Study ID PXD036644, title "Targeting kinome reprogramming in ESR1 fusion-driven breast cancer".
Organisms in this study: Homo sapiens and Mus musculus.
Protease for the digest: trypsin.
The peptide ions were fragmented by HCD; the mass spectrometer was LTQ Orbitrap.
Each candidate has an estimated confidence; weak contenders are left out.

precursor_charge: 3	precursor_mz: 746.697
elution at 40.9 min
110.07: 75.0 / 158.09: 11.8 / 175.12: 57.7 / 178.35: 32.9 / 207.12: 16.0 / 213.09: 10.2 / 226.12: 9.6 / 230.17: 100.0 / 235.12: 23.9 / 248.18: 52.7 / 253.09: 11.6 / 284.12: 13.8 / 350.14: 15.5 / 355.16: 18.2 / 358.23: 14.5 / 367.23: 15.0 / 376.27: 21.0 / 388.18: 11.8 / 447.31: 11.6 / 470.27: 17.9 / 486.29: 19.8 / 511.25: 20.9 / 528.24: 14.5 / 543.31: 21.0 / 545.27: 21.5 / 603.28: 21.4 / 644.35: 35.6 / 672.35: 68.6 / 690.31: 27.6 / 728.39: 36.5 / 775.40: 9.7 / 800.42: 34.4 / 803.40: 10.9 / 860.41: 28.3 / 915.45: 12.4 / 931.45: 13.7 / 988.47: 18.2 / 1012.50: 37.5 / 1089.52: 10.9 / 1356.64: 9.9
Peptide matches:
#1 (tmt)-EEDSLGAGTHPDAAIPSGER: 99%
Modified residues: a TMT 6/10/11-plex tag on the N-terminus; Chemical formula: C90[13C]4H149N26[15N]O36; Explained intensity: 55%; Cleavages seen: 12 of 19; Protein's organism: Homo sapiens; Precursor neutral mass: 2237.069 Da; Order not fixed by the main ion series: E1-D3, A13-I15, P16-E19
Assigned peaks: {"110.07": "imm(H)", "158.09": "y1-NH3", "175.12": "y1", "230.17": "cleaved tag", "284.12": "internal PDA", "350.14": "internal HPD", "355.16": "internal PDAA", "528.24": "y5-NH3", "545.27": "y5", "603.28": "b3", "690.31": "b4", "775.40": "a5", "800.42": "y8", "803.40": "b5", "860.41": "b6", "915.45": "y9", "931.45": "b7", "988.47": "b8", "1012.50": "y10", "1089.52": "b9"}